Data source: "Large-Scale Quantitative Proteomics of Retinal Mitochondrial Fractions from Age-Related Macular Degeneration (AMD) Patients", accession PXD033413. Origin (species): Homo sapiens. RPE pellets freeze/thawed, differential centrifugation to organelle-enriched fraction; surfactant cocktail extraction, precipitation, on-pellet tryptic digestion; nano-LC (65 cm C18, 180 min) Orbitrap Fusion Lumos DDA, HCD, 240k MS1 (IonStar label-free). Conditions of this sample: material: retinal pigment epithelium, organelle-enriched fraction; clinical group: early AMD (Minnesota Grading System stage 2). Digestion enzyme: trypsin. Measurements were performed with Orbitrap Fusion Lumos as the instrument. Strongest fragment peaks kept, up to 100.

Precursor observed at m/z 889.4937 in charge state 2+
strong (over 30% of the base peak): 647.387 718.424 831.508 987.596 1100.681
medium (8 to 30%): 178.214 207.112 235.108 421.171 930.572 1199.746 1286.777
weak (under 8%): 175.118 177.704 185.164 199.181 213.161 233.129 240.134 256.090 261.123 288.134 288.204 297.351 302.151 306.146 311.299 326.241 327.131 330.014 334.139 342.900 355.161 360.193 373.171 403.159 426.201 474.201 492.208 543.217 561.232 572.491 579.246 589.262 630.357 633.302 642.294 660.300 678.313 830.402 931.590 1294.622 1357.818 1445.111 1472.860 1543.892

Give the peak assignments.
175.118 -> y1+ +R; 288.204 -> y2+ +L; 647.387 -> y5+ +PYV; 718.424 -> y6+ +A; 831.508 -> y7+ +L; 930.572 -> y8+ +V; 987.596 -> y9+ +G; 1100.681 -> y10+ +L; 1199.746 -> y11+ +V; 1286.777 -> y12+ +S; 1357.818 -> y13+ +A; 1472.860 -> y14+ +D; 1543.892 -> y15+ +A; 235.108 -> b2+ +SF; 306.146 -> b3+ +A; 421.171 -> b4+ +D; 492.208 -> b5+ +A; 579.246 -> b6+ +S; 678.313 -> b7+ +V; 630.357 -> y5-NH3+; 288.134 -> b3-H2O+; 403.159 -> b4-H2O+; 474.201 -> b5-H2O+; 561.232 -> b6-H2O+; 660.300 -> b7-H2O+; 830.402 -> b9-H2O+; 207.112 -> a2+; 185.164 -> internal VL-CO; 213.161 -> internal VL; 233.129 -> internal PY-CO; 261.123 -> internal PY; 334.139 -> internal FAD; 360.193 -> internal PYV; 373.171 -> internal DASV

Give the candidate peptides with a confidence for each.
SFADASVLGVLAPYVLR
Match probability: 99%
Other candidates: nothing close

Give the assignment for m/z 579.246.
Peak at m/z 579.246, assigned b6+: the first 6 residues (SFADAS), charge 1+.

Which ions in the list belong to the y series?
y1, y2, y5, y6, y7, y8, y9, y10, y11, y12, y13, y14 and y15.

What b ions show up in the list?
b2, b3, b4, b5, b6 and b7.